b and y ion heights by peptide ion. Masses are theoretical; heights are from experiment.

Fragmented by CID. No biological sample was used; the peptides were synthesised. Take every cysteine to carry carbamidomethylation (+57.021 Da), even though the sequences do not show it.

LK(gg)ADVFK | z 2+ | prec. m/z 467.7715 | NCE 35
147.1128	7	y1
271.6503	4	b4 2+
294.1812	16	y2
321.1845	1	b5 2+
356.2292	21	b2
393.2496	41	y3
411.2294	55	y6 2+
427.2664	4	b3
508.2766	8	y4
542.2933	26	b4
579.3137	100	y5
641.3617	16	b5
788.4301	22	b6
821.4516	12	y6

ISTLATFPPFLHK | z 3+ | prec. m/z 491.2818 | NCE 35
201.1234	11	b2
284.1717	4	y2
369.7185	23	y6 2+
397.2558	2	y3
415.2551	2	b4
443.2527	4	y7 2+
529.2951	21	y9 2+
585.8372	15	y10 2+
636.3610	100	y11 2+
641.3770	9	y5
679.8770	60	y12 2+
734.4083	2	b7
738.4297	13	y6

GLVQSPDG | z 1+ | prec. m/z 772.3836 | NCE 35
270.1812	3	b3
288.1190	11	y3
375.1510	22	y4
398.2398	3	b4
485.2718	100	b5
503.2096	28	y5
582.3246	3	b6
602.2780	12	y6
697.3515	7	b7

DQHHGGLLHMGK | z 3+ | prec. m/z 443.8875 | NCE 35
147.1128	3	y1
204.1343	7	y2
236.6205	8	y4 2+
244.0928	12	b2
259.6089	5	b4 2+
288.1197	5	b5 2+
293.1625	8	y5 2+
316.6304	10	b6 2+
335.1747	22	y3
349.7045	5	y6 2+
373.1725	23	b7 2+
378.2153	5	y7 2+
381.1517	12	b3
406.7260	33	y8 2+
429.7145	17	b8 2+
472.2337	27	y4
475.2555	53	y9 2+
498.2439	43	b9 2+
518.2106	12	b4
543.7849	100	y10 2+
563.7642	17	b10 2+
575.2321	2	b5
585.3177	17	y5
592.2749	32	b11 2+
607.8142	3	y11 2+
632.2535	3	b6
698.4018	3	y6
745.3376	10	b7
755.4233	3	y7
812.4447	10	y8
858.4217	8	b8

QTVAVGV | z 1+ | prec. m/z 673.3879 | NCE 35
230.1135	6	b2
274.1761	4	y3
329.1819	10	b3
345.2133	4	y4
400.2191	40	b4
444.2816	10	y5
499.2875	100	b5
545.3293	1	y6
556.3090	33	b6

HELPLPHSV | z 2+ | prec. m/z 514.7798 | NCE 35
205.1183	6	y2
239.1264	6	b4 2+
267.1088	53	b2
342.1772	6	y3
344.1949	6	b6 2+
380.1928	36	b3
412.7243	100	b7 2+
439.2299	47	y4
456.2403	94	b8 2+
477.2456	2	b4
552.3140	2	y5
590.3297	62	b5
649.3668	57	y6
687.3824	19	b6
762.4509	57	y7
824.4413	9	b7
891.4935	15	y8

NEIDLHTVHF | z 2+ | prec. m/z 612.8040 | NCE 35
244.0928	13	b2
303.1452	9	y2
320.6637	1	y5 2+
357.1768	11	b3
377.2057	2	y6 2+
402.2136	3	y3
412.2009	2	b7 2+
434.7192	2	y7 2+
472.2038	18	b4
491.2613	23	y8 2+
503.2613	12	y4
530.2645	100	b9 2+
555.7825	13	y9 2+
585.2878	8	b5
640.3202	13	y5
722.3468	8	b6
753.4042	11	y6
823.3945	3	b7
868.4312	25	y7
922.4629	9	b8
981.5153	19	y8
1059.5217	5	b9

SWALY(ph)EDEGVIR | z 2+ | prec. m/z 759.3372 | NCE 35
274.1186	26	b2
288.2030	20	y2
345.1557	40	b3
387.2714	6	y3
444.2929	29	y4
458.2398	16	b4
530.7210	2	y8 2+
573.3355	17	y5
587.2630	19	y9 2+
622.7816	90	y10 2+
688.3624	20	y6
701.2695	26	b5
715.8212	11	y11 2+
817.4050	37	y7
830.3121	10	b6
945.3390	12	b7
1060.4347	100	y8
1074.3816	13	b8
1131.4031	4	b9
1173.5188	69	y9
1230.4714	27	b10
1244.5559	73	y10
1343.5555	23	b11

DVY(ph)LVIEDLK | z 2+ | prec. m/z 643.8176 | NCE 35
215.1026	11	b2
260.1969	9	y2
358.7131	1	y6 2+
375.2238	11	y3
458.1323	43	b3
504.2664	50	y4
536.7700	20	y8 2+
571.2164	49	b4
586.3041	9	y9 2+
617.3505	92	y5
670.2848	47	b5
716.4189	38	y6
783.3688	23	b6
829.5029	39	y7
912.4114	8	b7
1027.4384	8	b8
1072.5326	100	y8
1140.5225	11	b9

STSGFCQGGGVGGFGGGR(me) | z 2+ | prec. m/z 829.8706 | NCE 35
303.1775	3	y3
360.1990	18	y4
417.7145	2	y10 2+
480.2089	4	b5
507.2674	10	y5
564.2889	27	y6
590.2698	10	y13 2+
621.3104	100	y7
640.2396	3	b6
663.8040	10	y14 2+
692.3148	19	y15 2+
720.3787	16	y8
768.2981	10	b7
777.4002	21	y9
786.3546	5	y17 2+
834.4217	7	y10
882.3411	2	b9
891.4431	71	y11
939.3625	3	b10
1019.5017	28	y12
1038.4309	23	b11
1095.4524	7	b12
1152.4739	3	b13
1179.5323	43	y13
1299.5422	11	b14
1326.6008	3	y14
1356.5637	4	b15
1383.6222	2	y15
1413.5852	1	b16
1470.6067	5	b17

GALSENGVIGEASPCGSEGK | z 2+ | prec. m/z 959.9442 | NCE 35
333.1768	1	y3
420.2089	2	y4
477.2303	4	y5
572.2675	2	b6
629.2889	1	b7
637.2610	3	y6
728.3574	8	b8
731.3356	1	y15 2+
734.3138	74	y7
795.8569	2	y16 2+
821.3458	51	y8
839.3729	9	y17 2+
841.4414	22	b9
892.3829	30	y9
895.9149	6	y18 2+
898.4629	4	b10
931.4335	2	y19 2+
1021.4255	14	y10
1027.5055	8	b11
1078.4470	100	y11
1098.5426	17	b12
1185.5746	26	b13
1191.5310	61	y12
1290.5995	5	y13
1347.6208	13	y14
1442.6581	3	b15
1461.6638	9	y15
1499.6794	1	b16
1586.7115	2	b17
1590.7064	2	y16
1715.7542	3	b18
1772.7755	1	b19

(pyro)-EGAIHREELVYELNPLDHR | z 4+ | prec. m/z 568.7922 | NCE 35
175.1190	3	y1
312.1779	47	y2
319.1745	41	y5 2+
323.6746	1	b6 2+
376.1959	14	y6 2+
388.1959	2	b7 2+
427.2048	25	y3
432.7379	8	y7 2+
452.7172	8	b8 2+
470.2334	2	b12 3+
490.2408	3	b5
497.2592	1	y8 2+
507.9281	1	b13 3+
509.2592	29	b9 2+
540.2889	15	y4
542.9423	2	y13 3+
545.9424	4	b14 3+
558.7935	15	b10 2+
578.7909	7	y9 2+
594.9760	10	y14 3+
628.3251	3	y10 2+
637.3416	81	y5
640.3251	20	b11 2+
640.6623	41	y15 3+
684.8671	4	y11 2+
704.8464	97	b12 2+
749.3884	2	y12 2+
751.3846	9	y6
761.3884	58	b13 2+
818.4099	100	b14 2+
904.4272	2	b8
980.9918	3	b17 2+
1017.5112	4	b9
1116.5796	14	b10
1279.6429	1	b11